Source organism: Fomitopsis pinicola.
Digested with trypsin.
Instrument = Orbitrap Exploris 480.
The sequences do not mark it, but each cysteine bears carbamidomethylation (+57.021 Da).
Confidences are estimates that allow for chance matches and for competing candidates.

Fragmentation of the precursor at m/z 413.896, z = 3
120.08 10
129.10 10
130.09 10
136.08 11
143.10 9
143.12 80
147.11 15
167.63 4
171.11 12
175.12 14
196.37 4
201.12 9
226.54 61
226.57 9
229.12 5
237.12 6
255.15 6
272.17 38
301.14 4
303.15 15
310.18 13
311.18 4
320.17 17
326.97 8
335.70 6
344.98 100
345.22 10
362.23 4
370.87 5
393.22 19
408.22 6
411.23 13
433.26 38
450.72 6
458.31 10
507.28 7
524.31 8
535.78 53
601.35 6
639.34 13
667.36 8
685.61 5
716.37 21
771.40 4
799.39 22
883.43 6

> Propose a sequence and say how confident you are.
YRIPADITYK - 99%

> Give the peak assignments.
433.26 (b3+), 716.37 (b6+), 393.22 (y3-H2O+), 320.17 (b2+), 147.11 (y1+), 303.15 (b2-NH3+), 639.34 (y5+), 310.18 (y2+), 411.23 (y3+), 136.08 (imm Y), 129.10 (y1-H2O+), 130.09 (y1-NH3+), 524.31 (y4+), 507.28 (y4-NH3+), 408.22 (prec-NH3+++), 601.35 (b5+)